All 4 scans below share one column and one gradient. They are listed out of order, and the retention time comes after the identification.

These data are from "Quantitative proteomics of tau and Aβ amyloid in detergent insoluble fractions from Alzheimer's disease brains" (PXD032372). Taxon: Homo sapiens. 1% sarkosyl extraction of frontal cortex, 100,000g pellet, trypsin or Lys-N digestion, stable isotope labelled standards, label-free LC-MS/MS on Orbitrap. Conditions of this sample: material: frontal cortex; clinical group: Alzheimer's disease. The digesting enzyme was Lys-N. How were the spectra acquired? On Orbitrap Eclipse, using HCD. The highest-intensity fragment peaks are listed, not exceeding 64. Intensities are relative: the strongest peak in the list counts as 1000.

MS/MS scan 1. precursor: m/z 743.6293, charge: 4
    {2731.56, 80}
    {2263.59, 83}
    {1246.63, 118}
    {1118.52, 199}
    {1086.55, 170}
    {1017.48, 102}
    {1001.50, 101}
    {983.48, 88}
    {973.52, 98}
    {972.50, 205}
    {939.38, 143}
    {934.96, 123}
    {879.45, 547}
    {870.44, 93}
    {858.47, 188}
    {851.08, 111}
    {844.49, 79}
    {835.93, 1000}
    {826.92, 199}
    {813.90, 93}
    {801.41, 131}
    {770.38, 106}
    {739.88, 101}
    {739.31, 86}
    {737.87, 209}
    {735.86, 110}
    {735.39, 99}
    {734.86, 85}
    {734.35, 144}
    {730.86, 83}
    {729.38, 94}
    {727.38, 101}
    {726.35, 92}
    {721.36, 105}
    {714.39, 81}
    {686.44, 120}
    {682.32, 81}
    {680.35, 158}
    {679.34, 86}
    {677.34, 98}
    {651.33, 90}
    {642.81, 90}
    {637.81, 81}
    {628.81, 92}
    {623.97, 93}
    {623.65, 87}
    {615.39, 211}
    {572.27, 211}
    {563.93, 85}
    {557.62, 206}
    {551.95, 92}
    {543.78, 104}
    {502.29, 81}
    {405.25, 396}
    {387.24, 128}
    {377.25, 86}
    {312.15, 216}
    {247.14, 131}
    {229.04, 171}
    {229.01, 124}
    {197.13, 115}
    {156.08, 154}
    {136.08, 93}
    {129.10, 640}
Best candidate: KLYPIAN[+0.9840]GNNQSPVDIKTSETKHDTSL (0.90)
Fragment ions:
136.08 → imm Y
197.13 → int. PV
312.15 → int. PVD
377.25 → a3+
387.24 → b3-H2O+
405.25 → b3+
502.29 → b4+
543.78 → b10++
557.62 → y15+++
572.27 → y5+
615.39 → b5+
642.81 → b12-NH3++
651.33 → b12++
680.35 → y12++
737.87 → y13++
801.41 → y7+
826.92 → y15-H2O++
835.93 → y15++
858.47 → b8+
870.44 → y16-H2O++
879.45 → y16++
934.96 → y17-NH3++
972.50 → b9+
1017.48 → y9+
1086.55 → b10+
1118.52 → y10+
1246.63 → y11+
Elution time: 56.8 minutes

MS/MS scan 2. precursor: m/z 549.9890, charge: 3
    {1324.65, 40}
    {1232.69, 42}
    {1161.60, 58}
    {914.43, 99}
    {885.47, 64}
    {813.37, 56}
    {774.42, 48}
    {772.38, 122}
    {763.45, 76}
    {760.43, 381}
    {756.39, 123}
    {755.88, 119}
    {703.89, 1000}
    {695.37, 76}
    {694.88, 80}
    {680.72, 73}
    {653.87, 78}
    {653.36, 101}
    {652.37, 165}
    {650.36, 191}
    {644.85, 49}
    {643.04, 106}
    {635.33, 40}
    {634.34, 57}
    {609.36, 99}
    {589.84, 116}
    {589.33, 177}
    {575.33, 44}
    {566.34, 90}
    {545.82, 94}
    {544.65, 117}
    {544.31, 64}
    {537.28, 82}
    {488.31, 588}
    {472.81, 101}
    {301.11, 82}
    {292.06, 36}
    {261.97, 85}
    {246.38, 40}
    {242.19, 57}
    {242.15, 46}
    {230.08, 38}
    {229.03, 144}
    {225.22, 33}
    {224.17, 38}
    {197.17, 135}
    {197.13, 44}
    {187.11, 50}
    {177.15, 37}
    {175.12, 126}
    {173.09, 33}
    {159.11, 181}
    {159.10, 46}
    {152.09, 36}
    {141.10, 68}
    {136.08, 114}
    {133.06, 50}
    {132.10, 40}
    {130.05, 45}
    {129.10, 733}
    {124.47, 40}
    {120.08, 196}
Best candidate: KITQSN[+0.9840]AILRYIAR (0.99)
Fragment ions:
136.08 → imm Y
175.12 → y1+
224.17 → b2-H2O+
242.19 → b2+
488.31 → y8++
544.31 → parent-NH3+++
544.65 → parent-NH3+++ iso1
545.82 → y9++
589.33 → y10++
644.85 → y11-NH3++
653.36 → y11++
694.88 → y12-H2O++
695.37 → y12-NH3++
703.89 → y12++
760.43 → y13++
Elution time: 62.2 minutes

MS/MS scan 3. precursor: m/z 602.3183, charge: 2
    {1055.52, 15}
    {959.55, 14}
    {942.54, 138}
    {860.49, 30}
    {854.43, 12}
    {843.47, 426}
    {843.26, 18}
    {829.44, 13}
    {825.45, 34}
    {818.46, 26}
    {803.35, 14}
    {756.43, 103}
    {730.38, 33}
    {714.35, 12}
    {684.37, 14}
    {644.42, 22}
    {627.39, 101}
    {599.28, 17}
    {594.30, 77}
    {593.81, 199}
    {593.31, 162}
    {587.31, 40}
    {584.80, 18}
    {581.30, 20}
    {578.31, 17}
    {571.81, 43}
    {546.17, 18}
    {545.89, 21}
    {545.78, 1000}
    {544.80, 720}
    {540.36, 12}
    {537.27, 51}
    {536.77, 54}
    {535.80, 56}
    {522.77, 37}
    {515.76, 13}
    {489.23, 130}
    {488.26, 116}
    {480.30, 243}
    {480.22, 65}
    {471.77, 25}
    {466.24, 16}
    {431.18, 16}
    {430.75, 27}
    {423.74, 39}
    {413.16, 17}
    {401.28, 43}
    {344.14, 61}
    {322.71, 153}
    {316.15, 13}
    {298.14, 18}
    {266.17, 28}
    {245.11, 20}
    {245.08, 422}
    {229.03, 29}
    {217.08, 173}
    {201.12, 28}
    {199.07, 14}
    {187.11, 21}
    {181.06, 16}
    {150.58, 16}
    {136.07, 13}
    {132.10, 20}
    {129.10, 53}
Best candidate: DEVSESRRLL (0.99)
Fragment ions:
132.10 → y1+
187.11 → int. VS
217.08 → a2+
245.08 → b2+
316.15 → a3+
322.71 → y5++
344.14 → b3+
401.28 → y3+
413.16 → b4-H2O+
430.75 → y7++
431.18 → b4+
471.77 → y8-NH3++
535.80 → y9-H2O++
536.77 → b9++
540.36 → y4-NH3+
544.80 → y9++
593.31 → parent-H2O++
593.81 → parent-NH3++
627.39 → y5-NH3+
644.42 → y5+
756.43 → y6-NH3+
803.35 → b7+
843.47 → y7-NH3+
860.49 → y7+
942.54 → y8-NH3+
959.55 → y8+
1055.52 → b9-NH3+
Elution time: 30.4 minutes

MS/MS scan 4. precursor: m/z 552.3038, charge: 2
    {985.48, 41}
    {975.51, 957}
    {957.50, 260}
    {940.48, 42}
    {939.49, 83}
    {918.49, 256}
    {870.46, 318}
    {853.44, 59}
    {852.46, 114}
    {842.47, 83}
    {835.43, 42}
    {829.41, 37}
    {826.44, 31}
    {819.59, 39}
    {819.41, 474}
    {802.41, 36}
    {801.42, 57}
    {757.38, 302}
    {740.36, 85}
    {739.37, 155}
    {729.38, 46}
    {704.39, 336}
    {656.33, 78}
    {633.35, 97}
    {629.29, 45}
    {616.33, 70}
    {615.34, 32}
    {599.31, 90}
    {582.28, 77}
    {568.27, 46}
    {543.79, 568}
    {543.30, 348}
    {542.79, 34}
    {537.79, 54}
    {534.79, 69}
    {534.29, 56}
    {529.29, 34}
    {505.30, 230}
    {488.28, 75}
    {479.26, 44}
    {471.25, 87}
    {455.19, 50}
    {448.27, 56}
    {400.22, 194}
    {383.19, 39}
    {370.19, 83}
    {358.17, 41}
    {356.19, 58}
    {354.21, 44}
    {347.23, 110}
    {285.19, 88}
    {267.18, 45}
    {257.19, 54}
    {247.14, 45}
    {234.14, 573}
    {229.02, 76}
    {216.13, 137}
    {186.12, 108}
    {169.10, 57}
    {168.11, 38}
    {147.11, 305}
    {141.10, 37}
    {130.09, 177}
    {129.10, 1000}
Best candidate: KGVDAQGTLSK (0.99)
Fragment ions:
129.10 → y1-H2O+
130.09 → y1-NH3+
147.11 → y1+
168.11 → b2-H2O+
169.10 → b2-NH3+
186.12 → b2+
216.13 → y2-H2O+
234.14 → y2+
257.19 → a3+
267.18 → b3-H2O+
285.19 → b3+
347.23 → y3+
370.19 → b8-H2O++
383.19 → b4-NH3+
400.22 → b4+
448.27 → y4+
471.25 → b5+
479.26 → b10++
505.30 → y5+
543.30 → parent-H2O++
543.79 → parent-NH3++
582.28 → b6-NH3+
599.31 → b6+
615.34 → y6-H2O+
616.33 → y6-NH3+
633.35 → y6+
656.33 → b7+
704.39 → y7+
729.38 → a8+
739.37 → b8-H2O+
740.36 → b8-NH3+
757.38 → b8+
819.41 → y8+
842.47 → a9+
852.46 → b9-H2O+
853.44 → b9-NH3+
870.46 → b9+
918.49 → y9+
939.49 → b10-H2O+
940.48 → b10-NH3+
957.50 → b10+
975.51 → y10+
Elution time: 20.6 minutes